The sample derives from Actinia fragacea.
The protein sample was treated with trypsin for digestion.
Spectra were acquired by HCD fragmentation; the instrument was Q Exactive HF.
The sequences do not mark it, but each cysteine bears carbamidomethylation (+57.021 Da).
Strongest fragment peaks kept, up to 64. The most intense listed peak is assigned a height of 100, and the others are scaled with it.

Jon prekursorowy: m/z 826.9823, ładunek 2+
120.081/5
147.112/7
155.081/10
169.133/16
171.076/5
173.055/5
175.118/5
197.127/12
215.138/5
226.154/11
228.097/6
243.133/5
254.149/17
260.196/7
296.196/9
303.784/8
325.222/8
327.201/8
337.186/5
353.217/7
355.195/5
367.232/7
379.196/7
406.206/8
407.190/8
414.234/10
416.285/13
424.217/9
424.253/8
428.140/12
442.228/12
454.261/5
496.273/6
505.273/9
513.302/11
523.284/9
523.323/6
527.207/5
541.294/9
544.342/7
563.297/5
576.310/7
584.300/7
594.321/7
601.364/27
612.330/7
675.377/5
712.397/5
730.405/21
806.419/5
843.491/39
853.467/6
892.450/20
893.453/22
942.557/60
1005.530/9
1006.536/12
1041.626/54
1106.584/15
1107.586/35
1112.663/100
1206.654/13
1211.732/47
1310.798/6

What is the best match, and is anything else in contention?
STGPVVAVVLEGQGVIK
ID confidence: 0.99
Could also be: none

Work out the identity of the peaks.
147.112	y1
155.081	internal GP
169.133	internal PV-28
171.076	b2-18
197.127	internal PV
215.138	internal LE-28
228.097	b3-18
243.133	internal LE
254.149	internal GPV
260.196	y2
296.196	internal PVV
353.217	internal GPVV
355.195	internal TGPV
367.232	internal PVVA
414.234	a5
416.285	y4
424.217	b5-18
442.228	b5
513.302	a6
523.284	b6-18
541.294	b6
544.342	y5
594.321	b7-18
601.364	y6
612.330	b7
712.397	y7-18
730.405	y7
843.491	y8
942.557	y9
1041.626	y10
1112.663	y11
1211.732	y12
1310.798	y13